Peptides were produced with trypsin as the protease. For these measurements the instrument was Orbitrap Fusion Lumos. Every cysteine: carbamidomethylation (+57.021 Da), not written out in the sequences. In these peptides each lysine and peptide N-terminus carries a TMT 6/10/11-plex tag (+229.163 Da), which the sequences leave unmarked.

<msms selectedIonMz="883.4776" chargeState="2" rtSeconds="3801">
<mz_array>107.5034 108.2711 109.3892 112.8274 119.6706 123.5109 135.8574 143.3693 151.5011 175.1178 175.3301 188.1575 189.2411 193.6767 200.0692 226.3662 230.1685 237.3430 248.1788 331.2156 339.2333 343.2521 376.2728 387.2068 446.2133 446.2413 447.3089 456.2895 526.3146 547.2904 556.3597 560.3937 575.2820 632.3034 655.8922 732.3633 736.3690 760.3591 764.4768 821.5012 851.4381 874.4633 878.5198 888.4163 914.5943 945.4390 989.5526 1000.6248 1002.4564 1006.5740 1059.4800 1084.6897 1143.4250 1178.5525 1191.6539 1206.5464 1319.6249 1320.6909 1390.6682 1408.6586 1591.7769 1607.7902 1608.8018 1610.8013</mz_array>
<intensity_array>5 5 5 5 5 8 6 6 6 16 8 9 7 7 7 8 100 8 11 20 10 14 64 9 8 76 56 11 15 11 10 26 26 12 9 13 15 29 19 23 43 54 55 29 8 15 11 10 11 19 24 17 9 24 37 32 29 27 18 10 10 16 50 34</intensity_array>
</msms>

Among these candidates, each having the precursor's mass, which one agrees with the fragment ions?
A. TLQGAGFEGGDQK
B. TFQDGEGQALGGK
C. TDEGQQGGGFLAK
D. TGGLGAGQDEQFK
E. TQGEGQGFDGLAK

Which one? C, TDEGQQGGGFLAK.

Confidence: confident
Annotation: 376.2728: y1; 447.3089: y2; 560.3937: y3; 764.4768: y5; 821.5012: y6; 878.5198: y7; 1006.5740: y8; 1191.6539: y10; 1320.6909: y11; 331.2156: b1; 446.2413: b2; 575.2820: b3; 632.3034: b4; 760.3591: b5; 888.4163: b6; 945.4390: b7; 1002.4564: b8; 1059.4800: b9; 1206.5464: b10; 1319.6249: b11; 1390.6682: b12; 989.5526: y8-17; 547.2904: a3; 732.3633: a5; 1178.5525: a10; 874.4633: parent-18^2+; 230.1685: whole tag